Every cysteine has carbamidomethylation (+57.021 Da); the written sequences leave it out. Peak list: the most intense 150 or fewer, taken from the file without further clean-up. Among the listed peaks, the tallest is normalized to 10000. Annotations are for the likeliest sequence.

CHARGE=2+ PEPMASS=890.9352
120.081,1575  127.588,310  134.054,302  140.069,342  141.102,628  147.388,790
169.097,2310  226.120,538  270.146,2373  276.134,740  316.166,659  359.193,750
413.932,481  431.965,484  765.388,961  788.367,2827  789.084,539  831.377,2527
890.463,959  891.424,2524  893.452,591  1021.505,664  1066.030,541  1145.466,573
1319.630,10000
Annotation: 765.388 [y7] | 893.452 [y8 +Q] | 1021.505 [y10 +GA] | 1319.630 [y13 +PNS] | 169.097 [b2-H2O] | 316.166 [b3-H2O] | 226.120 [QP internal] | 276.134 [FQ internal] | 120.081 [imm. F]
Rank 1: VSFQPNSGAQGEYAGLR, 90%
Error: +1.0 ppm | Explained intensity: 52% | Bonds covered: 4 of 16 | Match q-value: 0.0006

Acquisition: Species in the dataset: Spodoptera frugiperda and Trichoplusia ni. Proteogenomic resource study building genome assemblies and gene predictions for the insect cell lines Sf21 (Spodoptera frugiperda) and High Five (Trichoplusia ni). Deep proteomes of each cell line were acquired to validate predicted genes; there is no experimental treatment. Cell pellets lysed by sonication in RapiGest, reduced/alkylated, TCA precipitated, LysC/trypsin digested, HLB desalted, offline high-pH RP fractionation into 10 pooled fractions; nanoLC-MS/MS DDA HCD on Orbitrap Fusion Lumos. Conditions of this sample: strain: High Five; material: cells; extract: tryptic peptides, high pH reversed-phase prefractionated; method: MaxQuant Andromeda peak list, HCD FTMS. Protein digestion was performed with trypsin. Charge deconvolution was applied to those fragments whose charge was readable.